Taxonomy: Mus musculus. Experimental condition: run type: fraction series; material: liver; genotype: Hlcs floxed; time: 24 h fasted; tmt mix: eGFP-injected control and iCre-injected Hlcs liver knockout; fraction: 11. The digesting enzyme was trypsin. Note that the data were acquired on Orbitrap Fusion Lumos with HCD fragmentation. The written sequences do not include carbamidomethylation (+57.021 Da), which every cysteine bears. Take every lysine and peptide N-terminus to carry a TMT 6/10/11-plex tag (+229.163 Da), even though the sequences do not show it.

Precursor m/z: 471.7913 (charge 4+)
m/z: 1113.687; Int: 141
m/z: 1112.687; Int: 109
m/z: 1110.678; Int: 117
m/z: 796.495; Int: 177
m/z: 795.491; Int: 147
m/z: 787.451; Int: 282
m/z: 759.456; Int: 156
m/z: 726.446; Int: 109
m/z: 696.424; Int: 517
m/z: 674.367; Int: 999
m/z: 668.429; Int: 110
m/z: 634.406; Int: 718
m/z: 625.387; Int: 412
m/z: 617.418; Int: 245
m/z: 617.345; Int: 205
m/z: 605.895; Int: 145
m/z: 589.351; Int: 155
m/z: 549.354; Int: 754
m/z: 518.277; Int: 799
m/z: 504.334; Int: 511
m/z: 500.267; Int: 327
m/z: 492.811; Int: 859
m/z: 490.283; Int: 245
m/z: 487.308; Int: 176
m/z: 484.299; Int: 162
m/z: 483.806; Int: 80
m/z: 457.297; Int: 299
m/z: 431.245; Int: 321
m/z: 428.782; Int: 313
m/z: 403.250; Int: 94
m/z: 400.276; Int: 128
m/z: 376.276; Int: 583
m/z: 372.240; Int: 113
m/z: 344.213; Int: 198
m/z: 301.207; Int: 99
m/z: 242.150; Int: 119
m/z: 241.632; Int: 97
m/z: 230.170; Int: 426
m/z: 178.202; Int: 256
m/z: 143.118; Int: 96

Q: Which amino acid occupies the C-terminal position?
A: K, lysine.

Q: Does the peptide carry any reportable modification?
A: No, none.

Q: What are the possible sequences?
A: NSSVGLIQLNRPK
How sure: confident, 99%

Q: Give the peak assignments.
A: 230.170 cleaved tag; 242.150 int. IQ; 344.213 b1; 372.240 y4++; 376.276 y1; 403.250 a2; 428.782 y5++; 431.245 b2; 484.299 y6-NH3++; 490.283 a3; 492.811 y6++; 500.267 b3-H2O; 518.277 b3; 549.354 y7++; 589.351 a4; 605.895 y8++; 617.345 b4; 634.406 y9++; 674.367 b5; 726.446 y4-NH3; 759.456 a6; 787.451 b6
Likely also present: AVGPAAVIQK, 3+, precursor 471.31. Ions: 400.276 b2; 457.297 b3; 504.334 y2; 617.418 y3; 625.387 b5; 696.424 b6; 795.491 b7